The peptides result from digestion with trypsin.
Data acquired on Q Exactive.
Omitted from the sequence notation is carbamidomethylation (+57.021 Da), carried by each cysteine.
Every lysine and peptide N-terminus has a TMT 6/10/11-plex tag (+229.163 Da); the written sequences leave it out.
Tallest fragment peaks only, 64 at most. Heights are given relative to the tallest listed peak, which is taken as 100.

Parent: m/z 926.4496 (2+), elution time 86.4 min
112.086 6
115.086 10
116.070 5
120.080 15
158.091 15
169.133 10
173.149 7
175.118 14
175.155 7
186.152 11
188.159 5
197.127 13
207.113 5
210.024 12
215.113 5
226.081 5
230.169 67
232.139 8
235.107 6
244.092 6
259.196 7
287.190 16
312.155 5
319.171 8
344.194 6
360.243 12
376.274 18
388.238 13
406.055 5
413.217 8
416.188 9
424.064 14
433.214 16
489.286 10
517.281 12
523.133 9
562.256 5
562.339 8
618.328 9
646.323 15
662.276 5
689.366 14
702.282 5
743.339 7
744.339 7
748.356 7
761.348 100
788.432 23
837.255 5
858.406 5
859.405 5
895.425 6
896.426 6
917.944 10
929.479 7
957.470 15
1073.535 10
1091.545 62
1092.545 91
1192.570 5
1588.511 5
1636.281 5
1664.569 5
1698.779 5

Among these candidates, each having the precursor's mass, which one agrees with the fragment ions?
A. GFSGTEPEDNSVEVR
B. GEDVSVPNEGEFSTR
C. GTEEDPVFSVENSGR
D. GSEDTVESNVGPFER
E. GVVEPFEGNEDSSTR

Option C: GTEEDPVFSVENSGR.

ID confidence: 99%
Matched peaks: 112.09 [imm R-NH3] | 120.08 [imm F] | 158.09 [y1-NH3] | 169.13 [int PV-CO] | 175.12 [y1] | 197.13 [int PV] | 207.11 [int FS-CO] | 215.11 [y2-NH3] | 226.08 [int EN-H2O] | 230.17 [intact tag] | 232.14 [y2] | 235.11 [int FS] | 244.09 [int EN] | 259.20 [a1] | 287.19 [b1] | 312.16 [int DPV] | 319.17 [y3] | 344.19 [int PVF] | 360.24 [a2] | 388.24 [b2] | 416.19 [y4-NH3] | 433.21 [y4] | 489.29 [a3] | 517.28 [b3] | 562.26 [y5] | 618.33 [a4] | 646.32 [b4] | 743.34 [b5-H2O] | 748.36 [y7] | 761.35 [b5] | 858.41 [b6] | 895.43 [y8] | 896.43 [y8 isotope] | 929.48 [a7] | 957.47 [b7] | 1073.54 [y10-H2O] | 1091.55 [y10]